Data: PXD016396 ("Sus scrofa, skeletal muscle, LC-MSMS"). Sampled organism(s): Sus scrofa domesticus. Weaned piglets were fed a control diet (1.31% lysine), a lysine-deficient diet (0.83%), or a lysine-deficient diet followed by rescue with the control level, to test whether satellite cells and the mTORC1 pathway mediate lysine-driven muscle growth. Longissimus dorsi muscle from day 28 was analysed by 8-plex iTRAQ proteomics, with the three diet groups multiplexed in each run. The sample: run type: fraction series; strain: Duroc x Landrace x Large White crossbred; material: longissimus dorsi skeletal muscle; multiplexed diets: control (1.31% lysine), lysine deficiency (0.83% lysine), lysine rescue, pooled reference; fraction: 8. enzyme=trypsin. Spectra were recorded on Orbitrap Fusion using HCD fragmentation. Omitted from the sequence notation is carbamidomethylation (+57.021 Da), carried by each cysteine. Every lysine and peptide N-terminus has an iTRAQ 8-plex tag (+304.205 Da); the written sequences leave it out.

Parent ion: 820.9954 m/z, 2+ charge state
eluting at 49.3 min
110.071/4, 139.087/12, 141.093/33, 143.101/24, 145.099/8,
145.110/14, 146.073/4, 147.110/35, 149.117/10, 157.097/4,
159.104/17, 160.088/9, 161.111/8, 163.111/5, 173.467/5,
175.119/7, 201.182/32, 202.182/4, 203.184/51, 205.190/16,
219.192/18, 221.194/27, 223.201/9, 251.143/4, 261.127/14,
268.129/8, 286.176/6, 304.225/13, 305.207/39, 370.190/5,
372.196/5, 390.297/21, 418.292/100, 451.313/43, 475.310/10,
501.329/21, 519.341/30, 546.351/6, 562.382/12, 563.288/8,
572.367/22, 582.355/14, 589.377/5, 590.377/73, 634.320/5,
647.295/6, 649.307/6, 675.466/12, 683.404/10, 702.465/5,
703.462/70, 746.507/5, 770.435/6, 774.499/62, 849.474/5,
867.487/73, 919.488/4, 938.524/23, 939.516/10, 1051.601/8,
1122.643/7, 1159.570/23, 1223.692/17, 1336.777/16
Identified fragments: 451.313: y1 +K, 582.355: y2 +M, 683.404: y3 +T, 770.435: y4 +S, 867.487: y5 +P, 938.524: y6 +A, 1051.601: y7 +L, 1122.643: y8 +A, 1223.692: y9 +T, 418.292: b1 +I, 519.341: b2 +T, 590.377: b3 +A, 703.462: b4 +L, 774.499: b5 +A, 849.474: y5-H2O, 501.329: b2-H2O, 572.367: b3-H2O, 390.297: a1, 562.382: a3, 675.466: a4, 746.507: a5, 286.176: int(TAL)
Best candidate: ITALAPSTMK (65%); LTALAPSTMK (35%)